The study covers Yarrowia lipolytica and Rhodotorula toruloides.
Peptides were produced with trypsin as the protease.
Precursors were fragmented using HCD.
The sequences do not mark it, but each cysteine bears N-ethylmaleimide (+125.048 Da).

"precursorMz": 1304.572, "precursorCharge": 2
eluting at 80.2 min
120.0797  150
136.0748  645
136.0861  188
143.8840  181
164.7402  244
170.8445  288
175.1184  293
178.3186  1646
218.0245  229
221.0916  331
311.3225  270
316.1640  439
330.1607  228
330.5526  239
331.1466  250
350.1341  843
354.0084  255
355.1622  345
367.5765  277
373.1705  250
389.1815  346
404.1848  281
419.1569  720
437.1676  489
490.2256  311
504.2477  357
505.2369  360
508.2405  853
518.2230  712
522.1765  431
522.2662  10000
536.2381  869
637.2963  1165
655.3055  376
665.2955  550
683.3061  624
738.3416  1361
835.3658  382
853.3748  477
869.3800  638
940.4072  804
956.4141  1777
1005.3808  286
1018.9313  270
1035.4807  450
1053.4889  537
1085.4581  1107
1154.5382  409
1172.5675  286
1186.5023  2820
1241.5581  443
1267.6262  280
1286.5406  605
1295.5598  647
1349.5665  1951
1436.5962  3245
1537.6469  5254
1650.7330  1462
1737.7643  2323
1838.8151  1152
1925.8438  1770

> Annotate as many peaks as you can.
Imm-F: 120.0797
Imm-Y: 136.0748
y1: 175.1184
b2: 221.0916
b3: 350.1341
int(GESV): 373.1705
b4-H2O: 419.1569
b4: 437.1676
y4-NH3: 505.2369
a5: 508.2405
b5-H2O: 518.2230
y4: 522.2662
b5: 536.2381
y5: 637.2963
a6: 655.3055
b6-H2O: 665.2955
b6: 683.3061
y6: 738.3416
b8-H2O: 853.3748
y7: 869.3800
b9-H2O: 940.4072
y8: 956.4141
b10-H2O: 1053.4889
y9: 1085.4581
b11-H2O: 1154.5382
y10: 1186.5023
b12-H2O: 1241.5581
p-H2O²⁺: 1295.5598
y11: 1349.5665
y12: 1436.5962
y13: 1537.6469
y14: 1650.7330
y15: 1737.7643
y16: 1838.8151
y17: 1925.8438

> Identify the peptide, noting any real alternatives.
YGESVFSTSITSYTESMTDPSYR
Match probability: 0.99

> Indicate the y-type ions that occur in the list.
y1, y4, y5, y6, y7, y8, y9, y10, y11, y12, y13, y14, y15, y16 and y17.

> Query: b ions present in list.
b2, b3, b4, b5 and b6.

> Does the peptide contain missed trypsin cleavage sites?
Count: 0.